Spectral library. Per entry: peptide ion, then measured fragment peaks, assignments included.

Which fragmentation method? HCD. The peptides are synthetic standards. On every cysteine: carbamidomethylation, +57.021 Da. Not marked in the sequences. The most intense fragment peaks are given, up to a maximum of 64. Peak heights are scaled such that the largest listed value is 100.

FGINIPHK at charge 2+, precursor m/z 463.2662
120.081	96	Imm-F
129.103	2	y1-H2O
130.086	4	y1-NH3
132.081	1	?
143.118	4	internal GI-CO
147.113	15	y1
171.113	2	internal GI
177.102	13	a2
180.102	1	?
200.140	2	internal IN-CO
205.097	37	b2
207.124	1	internal PH-CO
228.134	7	internal IN
235.119	13	internal PH
253.130	4	?
261.127	3	?
266.161	4	y2-H2O
273.160	5	?
284.172	12	y2
285.156	5	internal GIN
290.187	2	a3
294.156	1	?
304.680	2	y5 2+
318.181	12	b3
352.216	1	?
352.708	4	y6-NH3 2+
361.222	37	y6 2+
363.214	14	y3-H2O
370.245	1	?
374.211	1	?
381.224	100	y3
387.203	3	?
389.732	35	y7 2+
398.239	3	internal GINI
399.219	1	?
404.229	2	a4
415.198	4	b4-NH3
432.224	20	b4
440.756	2	?
445.749	2	?
454.261	8	parent-H2O 2+
454.754	17	parent-NH3 2+
476.298	2	y4-H2O
494.309	18	y4
500.287	6	?
517.314	11	a5
528.282	5	b5-NH3
545.309	12	b5
590.341	5	?
591.325	10	y5-NH3
608.352	79	y5
619.320	3	?
632.352	1	?
642.361	2	b6
703.425	1	?
704.412	1	y6-NH3
721.436	31	y6
751.425	2	?
760.446	3	?
761.435	3	y7-NH3
778.457	69	y7
780.423	3	?
789.427	3	?
797.432	3	?
Confidence in the match: confident

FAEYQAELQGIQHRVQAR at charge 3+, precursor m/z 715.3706
110.071	6	Imm-H
120.081	100	Imm-F
129.102	17	?
130.086	4	?
136.076	33	Imm-Y
147.113	6	?
155.081	6	?
173.092	6	internal AE-CO
173.128	6	?
175.119	30	y1
181.097	8	?
191.118	62	a2
200.103	6	internal QA
201.087	19	internal AE
201.122	7	?
215.139	4	?
219.112	65	b2
242.149	7	internal LQ
246.155	5	y2
247.107	16	?
265.118	13	?
275.103	10	?
292.129	17	internal YQ
299.172	7	internal LQG
329.145	7	internal QAE
348.155	21	b3
363.168	5	internal YQA
374.215	6	y3
383.727	4	y6 2+
403.160	11	?
447.753	5	y7 2+
473.281	13	y4
474.200	4	?
492.212	4	internal AEYQ
532.807	14	y9 2+
579.814	6	?
588.325	5	y10-NH3 2+
596.835	15	y10 2+
612.358	9	y5-NH3
644.861	6	y11-NH3 2+
653.379	33	y11 2+
709.388	8	y12-NH3 2+
717.900	26	y12 2+
744.903	8	y13-NH3 2+
749.415	14	y6-NH3
750.428	4	?
753.418	52	y13 2+
799.930	4	?
800.424	7	?
808.445	9	y14-H2O 2+
808.936	25	y14-NH3 2+
817.447	27	y14 2+
877.472	15	y7-NH3
881.463	4	?
890.477	6	?
898.979	26	y15 2+
954.487	5	y16-H2O 2+
954.987	6	y16-NH3 2+
963.500	17	y16 2+
990.545	6	?
999.023	7	y17 2+
1047.576	15	y9-NH3
1175.630	7	y10-NH3
1288.720	4	y11-NH3
Confidence in the match: confident

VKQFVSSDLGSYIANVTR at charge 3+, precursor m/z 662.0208
120.081	26	Imm-F
129.102	39	?
136.076	45	Imm-Y
147.112	6	?
155.081	9	?
166.086	8	?
175.119	16	y1
183.149	7	?
185.128	4	internal IA
185.164	10	?
186.123	7	?
201.123	6	internal VT
213.159	7	?
223.107	6	?
228.171	6	b2
233.164	7	?
238.118	8	?
240.133	4	?
249.159	7	?
256.128	10	?
259.140	5	y2-NH3
276.166	10	y2
285.155	6	internal ANV
290.102	5	?
339.165	7	?
357.176	6	?
375.235	7	y3
432.226	5	?
442.267	7	?
452.251	8	?
470.259	7	?
489.278	33	y4
503.297	5	b4
531.293	5	?
543.290	6	y5-NH3
560.315	100	y5
569.334	8	?
584.352	4	b5-H2O
602.367	9	b5
652.890	8	?
673.399	54	y6
680.850	12	?
705.370	6	?
723.481	6	?
735.378	5	?
738.369	9	?
754.458	38	?
773.885	15	?
806.902	5	?
829.410	5	?
836.460	22	y7
837.913	17	?
853.529	32	?
869.454	6	?
887.451	31	?
891.455	14	b8
923.488	15	y8
962.503	7	y9-H2O
966.607	13	?
980.513	26	y9
1067.666	10	?
1130.580	5	b11-H2O
1148.600	8	b11
1225.744	7	?
Confidence in the match: confident